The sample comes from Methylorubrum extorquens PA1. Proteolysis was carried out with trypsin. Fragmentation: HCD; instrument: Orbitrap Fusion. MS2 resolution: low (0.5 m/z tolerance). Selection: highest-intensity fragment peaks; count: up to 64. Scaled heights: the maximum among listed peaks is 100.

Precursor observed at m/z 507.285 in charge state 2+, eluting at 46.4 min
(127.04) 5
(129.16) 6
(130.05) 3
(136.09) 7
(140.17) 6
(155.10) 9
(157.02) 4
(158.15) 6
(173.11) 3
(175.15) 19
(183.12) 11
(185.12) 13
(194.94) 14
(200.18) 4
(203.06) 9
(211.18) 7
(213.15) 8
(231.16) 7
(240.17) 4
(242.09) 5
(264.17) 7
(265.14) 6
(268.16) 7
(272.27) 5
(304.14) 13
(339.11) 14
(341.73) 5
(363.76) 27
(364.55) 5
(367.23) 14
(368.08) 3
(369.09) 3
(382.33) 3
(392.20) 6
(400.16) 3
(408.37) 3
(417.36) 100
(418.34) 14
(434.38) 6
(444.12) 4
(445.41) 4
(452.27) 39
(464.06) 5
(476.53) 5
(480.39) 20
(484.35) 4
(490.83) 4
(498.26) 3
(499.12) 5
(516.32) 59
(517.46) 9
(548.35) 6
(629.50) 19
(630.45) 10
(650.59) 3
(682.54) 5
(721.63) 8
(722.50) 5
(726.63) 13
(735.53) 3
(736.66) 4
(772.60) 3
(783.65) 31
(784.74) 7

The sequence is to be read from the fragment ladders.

For the precursor at m/z 507.285 in charge state 2+, the neutral mass is 1012.555 Da.

The y series goes from the C-terminus, and its starting value is water plus a proton (19.018):
y1 175.15: +156.13 = R
y2 304.14: +128.99 = E
y3 417.36: +113.22 = L/I
y4 516.32: +98.96 = V
y5 629.50: +113.18 = L/I
y6 726.63: +97.13 = P
y7 783.65: +57.02 = G
Step from the last y ion to MH+: 229.91 = a gap, perhaps D + D, or E + T, or M + V

Result: [229.91 Da]GPLVLER, incomplete where a mass is shown. L stands for leucine or isoleucine, which have the same mass.

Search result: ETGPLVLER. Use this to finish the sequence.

ET accounts for the 229.91 gap (calc. 230.090).
Its calculated mass is 1012.555 Da, and the precursor gives 1012.555.

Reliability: 99%
Fragment matches:
  417.36 y3
  516.32 y4
  783.65 y7
  363.76 y6^2
  480.39 b5-18
  629.50 y5
  175.15 y1
  367.23 b4-18
  418.34 y3 iso1
  726.63 y6
  304.14 y2
  630.45 y5 iso1
  517.46 y4 iso1
  203.06 a2
  213.15 b2-18
  784.74 y7 iso1
  231.16 b2
  158.15 y1-17
  368.08 b4-18 iso1